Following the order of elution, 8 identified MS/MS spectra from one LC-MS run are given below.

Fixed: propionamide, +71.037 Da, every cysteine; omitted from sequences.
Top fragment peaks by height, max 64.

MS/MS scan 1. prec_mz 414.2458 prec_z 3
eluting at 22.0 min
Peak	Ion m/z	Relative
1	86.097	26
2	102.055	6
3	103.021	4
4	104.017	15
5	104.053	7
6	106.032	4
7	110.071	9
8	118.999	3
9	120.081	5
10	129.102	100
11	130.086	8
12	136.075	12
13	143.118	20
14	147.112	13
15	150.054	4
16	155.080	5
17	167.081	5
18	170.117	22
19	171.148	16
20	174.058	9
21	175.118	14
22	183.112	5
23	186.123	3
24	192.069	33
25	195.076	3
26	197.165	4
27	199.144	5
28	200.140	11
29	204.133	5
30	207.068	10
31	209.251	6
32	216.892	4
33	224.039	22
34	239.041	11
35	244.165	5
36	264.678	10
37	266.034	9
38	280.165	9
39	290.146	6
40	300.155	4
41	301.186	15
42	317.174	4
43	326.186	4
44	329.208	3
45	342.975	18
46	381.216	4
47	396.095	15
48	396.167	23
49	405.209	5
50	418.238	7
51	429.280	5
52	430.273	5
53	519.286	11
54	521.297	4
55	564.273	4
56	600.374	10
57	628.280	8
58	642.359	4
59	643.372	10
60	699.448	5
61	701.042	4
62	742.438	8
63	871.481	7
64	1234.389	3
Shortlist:
1. AKGLEVDVKGPK | very high, 99%
Share of listed intensity explained: 37%
Peaks accounted for: 147.112 [y1]; 244.165 [y2]; 301.186 [y3]; 429.280 [y4]; 264.678 [y5²⁺]; 643.372 [y6]; 742.438 [y7]; 871.481 [y8]; 521.297 [y10²⁺]; 200.140 [b2]; 129.102 [y1-H2O]; 130.086 [y1-NH3]; 183.112 [b2-NH3]; 120.081 [b3-H2O²⁺]; 300.155 [GLE internal]; 86.097 [immonium L/I]; 102.055 [immonium E]

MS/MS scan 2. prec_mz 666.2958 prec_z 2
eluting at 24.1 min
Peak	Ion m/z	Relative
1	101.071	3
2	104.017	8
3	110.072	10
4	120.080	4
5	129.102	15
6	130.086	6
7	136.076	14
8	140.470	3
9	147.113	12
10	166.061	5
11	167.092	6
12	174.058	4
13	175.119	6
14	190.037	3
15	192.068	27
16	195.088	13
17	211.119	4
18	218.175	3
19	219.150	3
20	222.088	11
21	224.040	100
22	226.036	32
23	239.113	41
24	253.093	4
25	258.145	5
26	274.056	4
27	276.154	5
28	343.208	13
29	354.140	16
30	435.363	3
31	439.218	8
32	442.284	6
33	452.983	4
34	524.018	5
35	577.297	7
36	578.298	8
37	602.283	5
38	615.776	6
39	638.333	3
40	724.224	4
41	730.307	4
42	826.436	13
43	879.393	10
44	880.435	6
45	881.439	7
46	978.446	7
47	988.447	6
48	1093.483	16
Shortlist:
1. THDVGGYYYEK | very high, 99%
Share of listed intensity explained: 36%
Peaks accounted for: 147.113 [y1]; 276.154 [y2]; 439.218 [y3]; 602.283 [y4]; 879.393 [y7]; 978.446 [y8]; 1093.483 [y9]; 615.776 [y10²⁺]; 239.113 [b2]; 354.140 [b3]; 730.307 [b7]; 129.102 [y1-H2O]; 130.086 [y1-NH3]; 258.145 [y2-H2O]; 211.119 [a2]; 110.072 [immonium H]; 136.076 [immonium Y]

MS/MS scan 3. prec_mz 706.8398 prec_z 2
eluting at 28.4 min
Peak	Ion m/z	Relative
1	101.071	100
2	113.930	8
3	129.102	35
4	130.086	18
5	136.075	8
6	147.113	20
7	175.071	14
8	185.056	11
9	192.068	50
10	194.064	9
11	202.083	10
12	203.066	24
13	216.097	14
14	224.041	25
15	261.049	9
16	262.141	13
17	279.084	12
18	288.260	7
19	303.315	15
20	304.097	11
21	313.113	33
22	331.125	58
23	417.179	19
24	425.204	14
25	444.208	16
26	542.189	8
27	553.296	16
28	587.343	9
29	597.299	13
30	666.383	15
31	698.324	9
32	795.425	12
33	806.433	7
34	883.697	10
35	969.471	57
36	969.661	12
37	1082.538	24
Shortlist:
1. DSQICELKYDK | very high, 99%
Share of listed intensity explained: 71%
Peaks accounted for: 147.113 [y1]; 262.141 [y2]; 425.204 [y3]; 553.296 [y4]; 666.383 [y5]; 795.425 [y6]; 969.471 [y7]; 203.066 [b2]; 331.125 [b3]; 444.208 [b4]; 129.102 [y1-H2O]; 130.086 [y1-NH3]; 597.299 [y9-NH3²⁺]; 185.056 [b2-H2O]; 313.113 [b3-H2O]; 175.071 [a2]; 698.324 [precursor-NH3²⁺]; 216.097 [SQ internal]; 304.097 [CE internal]; 417.179 [ICE internal]; 101.071 [immonium Q]; 136.075 [immonium Y]

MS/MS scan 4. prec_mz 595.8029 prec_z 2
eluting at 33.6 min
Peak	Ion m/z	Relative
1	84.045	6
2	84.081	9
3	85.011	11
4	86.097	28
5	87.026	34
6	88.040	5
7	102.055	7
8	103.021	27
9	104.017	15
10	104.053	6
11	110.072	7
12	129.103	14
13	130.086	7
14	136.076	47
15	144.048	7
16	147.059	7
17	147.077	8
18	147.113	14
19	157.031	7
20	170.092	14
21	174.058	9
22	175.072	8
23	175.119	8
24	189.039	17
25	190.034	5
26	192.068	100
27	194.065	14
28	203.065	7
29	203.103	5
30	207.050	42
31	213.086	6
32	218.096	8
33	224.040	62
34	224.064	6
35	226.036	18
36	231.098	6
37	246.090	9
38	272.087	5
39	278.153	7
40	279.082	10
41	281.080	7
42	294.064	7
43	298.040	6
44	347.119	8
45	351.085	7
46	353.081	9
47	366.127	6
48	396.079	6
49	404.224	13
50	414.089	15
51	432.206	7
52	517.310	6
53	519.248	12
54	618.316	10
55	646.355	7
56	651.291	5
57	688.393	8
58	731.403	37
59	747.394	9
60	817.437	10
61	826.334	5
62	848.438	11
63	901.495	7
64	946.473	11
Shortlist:
1. SSDGILVDASAR | very high, 99%
Share of listed intensity explained: 17%
Peaks accounted for: 175.119 [y1]; 404.224 [y4]; 519.248 [y5]; 618.316 [y6]; 731.403 [y7]; 901.495 [y9]; 175.072 [b2]; 347.119 [b4]; 272.087 [b3-H2O]; 147.077 [a2]; 86.097 [immonium L/I]; 88.040 [immonium D]

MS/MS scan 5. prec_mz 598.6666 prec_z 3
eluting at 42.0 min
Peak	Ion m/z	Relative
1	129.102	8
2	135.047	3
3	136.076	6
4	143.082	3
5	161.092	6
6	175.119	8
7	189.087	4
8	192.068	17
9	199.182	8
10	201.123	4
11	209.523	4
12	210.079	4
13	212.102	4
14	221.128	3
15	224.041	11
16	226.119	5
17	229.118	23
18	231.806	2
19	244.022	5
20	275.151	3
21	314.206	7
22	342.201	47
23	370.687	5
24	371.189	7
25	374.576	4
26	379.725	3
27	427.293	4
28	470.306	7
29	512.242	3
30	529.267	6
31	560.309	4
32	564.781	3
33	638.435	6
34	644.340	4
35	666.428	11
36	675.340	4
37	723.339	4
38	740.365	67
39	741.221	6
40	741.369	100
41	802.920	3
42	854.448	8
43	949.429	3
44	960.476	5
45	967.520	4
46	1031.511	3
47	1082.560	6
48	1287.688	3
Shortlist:
1. RVTIPVPAGVEDGQTVR | high, 90%
Share of listed intensity explained: 11%
Peaks accounted for: 175.119 [y1]; 560.309 [y5]; 675.340 [y6]; 960.476 [y9]; 1031.511 [y10]; 564.781 [y11²⁺]; 470.306 [b4]; 666.428 [b6]; 638.435 [a6]

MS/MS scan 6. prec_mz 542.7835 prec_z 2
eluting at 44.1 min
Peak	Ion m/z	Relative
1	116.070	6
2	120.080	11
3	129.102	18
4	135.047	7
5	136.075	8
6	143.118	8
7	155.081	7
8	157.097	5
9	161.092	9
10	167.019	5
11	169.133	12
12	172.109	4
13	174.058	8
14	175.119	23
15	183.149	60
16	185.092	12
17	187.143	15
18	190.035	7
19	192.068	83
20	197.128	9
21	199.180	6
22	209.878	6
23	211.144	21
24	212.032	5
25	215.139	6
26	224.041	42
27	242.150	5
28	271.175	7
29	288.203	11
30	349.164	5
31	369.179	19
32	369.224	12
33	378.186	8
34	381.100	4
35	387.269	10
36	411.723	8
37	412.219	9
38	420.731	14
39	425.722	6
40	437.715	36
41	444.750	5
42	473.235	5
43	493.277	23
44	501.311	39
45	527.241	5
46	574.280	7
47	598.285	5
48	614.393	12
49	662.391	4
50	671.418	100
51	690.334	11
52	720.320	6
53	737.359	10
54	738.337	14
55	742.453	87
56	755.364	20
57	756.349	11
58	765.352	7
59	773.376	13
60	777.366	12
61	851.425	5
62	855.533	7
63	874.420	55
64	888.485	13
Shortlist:
1. IPTDTSTPPR | high, 90%
Share of listed intensity explained: 25%
Peaks accounted for: 175.119 [y1]; 369.224 [y3]; 773.376 [y7]; 874.420 [y8]; 437.715 [y8²⁺]; 211.144 [b2]; 755.364 [y7-H2O]; 756.349 [y7-NH3]; 378.186 [y7-H2O²⁺]; 183.149 [a2]

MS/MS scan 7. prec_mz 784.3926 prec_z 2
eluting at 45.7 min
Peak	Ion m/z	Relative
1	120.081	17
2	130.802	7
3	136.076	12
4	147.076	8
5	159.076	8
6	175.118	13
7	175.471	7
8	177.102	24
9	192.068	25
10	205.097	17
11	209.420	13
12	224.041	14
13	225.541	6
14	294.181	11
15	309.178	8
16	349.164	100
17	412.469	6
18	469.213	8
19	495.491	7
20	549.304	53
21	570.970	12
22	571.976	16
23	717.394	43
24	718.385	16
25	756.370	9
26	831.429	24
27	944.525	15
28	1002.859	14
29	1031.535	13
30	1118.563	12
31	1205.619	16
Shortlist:
1. GFGTSSSLNPAPSAFK | very high, 99%
Share of listed intensity explained: 41%
Peaks accounted for: 294.181 [y2]; 549.304 [y5]; 717.394 [y7]; 831.429 [y8]; 944.525 [y9]; 1205.619 [y12]; 205.097 [b2]; 177.102 [a2]; 159.076 [GT internal]; 120.081 [immonium F]

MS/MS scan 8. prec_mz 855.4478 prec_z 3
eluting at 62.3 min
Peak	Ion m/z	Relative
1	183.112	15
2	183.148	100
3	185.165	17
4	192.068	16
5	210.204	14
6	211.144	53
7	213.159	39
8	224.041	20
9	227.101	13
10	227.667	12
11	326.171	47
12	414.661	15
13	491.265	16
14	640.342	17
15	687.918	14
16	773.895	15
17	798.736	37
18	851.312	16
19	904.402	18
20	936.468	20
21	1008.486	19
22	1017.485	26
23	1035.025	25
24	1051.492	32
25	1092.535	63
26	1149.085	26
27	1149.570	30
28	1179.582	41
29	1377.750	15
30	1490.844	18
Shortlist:
1. GIPLDSSSSMVIVVKDFETIGQNK | high, 90%
Share of listed intensity explained: 34%
Peaks accounted for: 936.468 [y8]; 1051.492 [y9]; 1179.582 [y10]; 1377.750 [y12]; 1490.844 [y13]; 1035.025 [y19²⁺]; 1092.535 [y20²⁺]; 1149.085 [y21²⁺]; 798.736 [y22³⁺]

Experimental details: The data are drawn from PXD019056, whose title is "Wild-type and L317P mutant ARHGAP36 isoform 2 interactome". Sample: Mus musculus. Experimental condition: strain: NIH-3T3; material: fibroblast cells; treatment: retroviral transduction of ARHGAP36-LAP; time: 24 hours after transduction; medium: DMEM with 10% calf serum; extract: LAP tandem affinity purification (anti-GFP and S-protein beads), on-bead digest. The protease here was trypsin.